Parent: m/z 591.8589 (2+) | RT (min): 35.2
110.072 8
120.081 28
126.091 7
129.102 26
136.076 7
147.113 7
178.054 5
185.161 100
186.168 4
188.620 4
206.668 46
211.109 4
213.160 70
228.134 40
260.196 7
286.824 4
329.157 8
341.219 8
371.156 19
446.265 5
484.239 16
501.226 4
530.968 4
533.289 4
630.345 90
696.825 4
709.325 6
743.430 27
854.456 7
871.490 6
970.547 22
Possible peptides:
- VIVQLPSGELK	99%
Mods: none
Formula: C54H95N13O16
Precursor mass error: +1.1 ppm
Matched intensity: 59%
Source protein: Large ribosomal subunit protein uL2 (rpl2, Q8U001)
Organism: Pyrococcus furiosus
Measured neutral mass: 1181.703 Da
Order not shown by the fragments: V1-I2, G8-E9
Peak identities:
* 129.102 = y1-H2O
* 147.113 = y1
* 213.160 = b2
* 228.134 = internal-VQ
* 260.196 = y2
* 341.219 = internal-IVQ
* 371.156 = internal-PSGE
* 446.265 = y4
* 484.239 = internal-PSGEL
* 533.289 = y5
* 630.345 = y6
* 743.430 = y7
* 854.456 = y8-NH3
* 871.490 = y8
* 970.547 = y9

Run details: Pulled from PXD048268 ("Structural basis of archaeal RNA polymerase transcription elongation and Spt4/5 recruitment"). Sampled organism(s): Pyrococcus furiosus. Digestion was done with trypsin. Data acquired on Q Exactive HF.